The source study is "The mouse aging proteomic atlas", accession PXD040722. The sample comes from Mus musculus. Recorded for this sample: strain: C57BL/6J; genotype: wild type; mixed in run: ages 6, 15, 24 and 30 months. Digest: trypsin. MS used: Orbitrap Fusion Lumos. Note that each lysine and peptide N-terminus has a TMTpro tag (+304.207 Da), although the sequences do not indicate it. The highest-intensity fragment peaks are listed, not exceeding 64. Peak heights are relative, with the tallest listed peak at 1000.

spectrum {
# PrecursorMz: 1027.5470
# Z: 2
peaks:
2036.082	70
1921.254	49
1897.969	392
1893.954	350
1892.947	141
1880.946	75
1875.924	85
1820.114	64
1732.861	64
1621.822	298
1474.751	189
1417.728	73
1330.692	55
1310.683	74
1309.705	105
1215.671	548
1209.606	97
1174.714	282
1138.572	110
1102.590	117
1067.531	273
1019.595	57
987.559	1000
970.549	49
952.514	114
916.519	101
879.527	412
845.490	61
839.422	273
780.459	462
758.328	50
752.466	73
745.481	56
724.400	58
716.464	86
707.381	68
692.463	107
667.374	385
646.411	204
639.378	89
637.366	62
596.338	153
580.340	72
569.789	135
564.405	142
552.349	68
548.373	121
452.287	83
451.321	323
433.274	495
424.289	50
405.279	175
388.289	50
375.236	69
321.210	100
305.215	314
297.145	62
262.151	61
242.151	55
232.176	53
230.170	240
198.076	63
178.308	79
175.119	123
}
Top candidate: QFGSDLDAATQQLLSR 99%
Molecular formula: C82[13C]7H145N23[15N]2O30
Calculated monoisotopic mass: 2053.0765 Da
Error: +1.4 ppm
Backbone bonds with an ion: 12 of 15
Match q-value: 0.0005
Order taken from the database: T10-L13
Peak labels: {"175.12": "y1", "242.15": "int(QL)", "262.15": "y2", "305.22": "tag ion", "375.24": "y3", "405.28": "a1", "433.27": "b1", "552.35": "a2", "580.34": "b2", "637.37": "b3", "724.40": "b4", "839.42": "b5", "845.49": "y7", "916.52": "y8", "952.51": "b6", "987.56": "y9", "1067.53": "b7", "1102.59": "y10", "1138.57": "b8", "1209.61": "b9", "1215.67": "y11", "1330.69": "y12", "1417.73": "y13", "1474.75": "y14", "1621.82": "y15"}